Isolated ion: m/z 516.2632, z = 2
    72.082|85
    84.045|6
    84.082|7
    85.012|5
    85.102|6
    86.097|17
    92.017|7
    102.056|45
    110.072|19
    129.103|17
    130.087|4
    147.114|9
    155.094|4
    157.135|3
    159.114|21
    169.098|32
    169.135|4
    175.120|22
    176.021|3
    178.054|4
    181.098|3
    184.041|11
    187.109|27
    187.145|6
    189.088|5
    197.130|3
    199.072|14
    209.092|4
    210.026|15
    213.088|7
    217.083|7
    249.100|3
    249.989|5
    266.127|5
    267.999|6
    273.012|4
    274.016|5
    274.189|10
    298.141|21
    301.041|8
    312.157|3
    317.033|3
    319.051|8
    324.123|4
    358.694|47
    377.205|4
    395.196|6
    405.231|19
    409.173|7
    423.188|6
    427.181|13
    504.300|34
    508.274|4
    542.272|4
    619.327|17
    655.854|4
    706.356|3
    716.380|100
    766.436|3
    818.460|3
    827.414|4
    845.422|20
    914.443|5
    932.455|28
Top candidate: VSEPDVMVR [99%]
Formula: C43H74N12O15S; Error: +0.1 ppm; Explained intensity: 70%; Precursor neutral mass: 1030.512 Da
Annotation: y1 at 175.12, y2 at 274.19, y3 at 405.23, y4 at 504.30, y5 at 619.33, y6 at 716.38, y6^2 at 358.69, y7 at 845.42, y8 at 932.46, b2 at 187.11, y7-18 at 827.41, y8-18 at 914.44, b2-18 at 169.10, b3-18 at 298.14, b4-18 at 395.20, a2 at 159.11, int(SE-28) at 189.09, int(SE-18) at 199.07, int(PD) at 213.09, int(SE) at 217.08, int(PDV) at 312.16, Imm-V at 72.08, Imm-E-18 at 84.05, Imm-E at 102.06

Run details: Proteolysis was carried out with trypsin. The mass spectrometer was Q Exactive.